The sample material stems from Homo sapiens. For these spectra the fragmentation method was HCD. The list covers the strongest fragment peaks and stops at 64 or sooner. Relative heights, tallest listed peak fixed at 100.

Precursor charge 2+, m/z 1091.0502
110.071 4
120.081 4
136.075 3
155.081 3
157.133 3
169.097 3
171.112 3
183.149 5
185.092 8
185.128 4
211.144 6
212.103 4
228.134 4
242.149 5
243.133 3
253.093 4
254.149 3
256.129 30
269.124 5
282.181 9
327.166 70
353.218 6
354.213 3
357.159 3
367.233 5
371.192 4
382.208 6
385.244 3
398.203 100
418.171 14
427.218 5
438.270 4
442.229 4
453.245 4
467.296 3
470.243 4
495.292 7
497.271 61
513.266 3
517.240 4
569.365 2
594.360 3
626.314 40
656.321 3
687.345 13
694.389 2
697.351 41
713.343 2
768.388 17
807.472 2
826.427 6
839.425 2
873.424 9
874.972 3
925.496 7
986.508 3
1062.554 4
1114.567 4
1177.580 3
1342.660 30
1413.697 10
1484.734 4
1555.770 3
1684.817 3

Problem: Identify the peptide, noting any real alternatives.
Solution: [Acetyl]-AAAAAVEAAAPMGALWGLVHDF, confident, 99%

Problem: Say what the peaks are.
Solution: 418.171 (y(3)), 517.240 (y(4)), 687.345 (y(6)), 873.424 (y(7)), 986.508 (y(8)), 1114.567 (y(10)), 1342.660 (y(12)), 1413.697 (y(13)), 1484.734 (y(14)), 1555.770 (y(15)), 1684.817 (y(16)), 185.092 (b(2)), 256.129 (b(3)), 327.166 (b(4)), 398.203 (b(5)), 497.271 (b(6)), 626.314 (b(7)), 697.351 (b(8)), 768.388 (b(9)), 839.425 (b(10)), 228.134 (a(3)), 157.133 (internal AL-CO), 169.097 (internal AP), 171.112 (internal AV), 185.128 (internal AL), 242.149 (internal AAV), 253.093 (internal HD), 357.159 (internal APMG), 371.192 (internal AAVE), 470.243 (internal PMGAL), 656.321 (internal PMGALW), 110.071 (imm(H)), 120.081 (imm(F))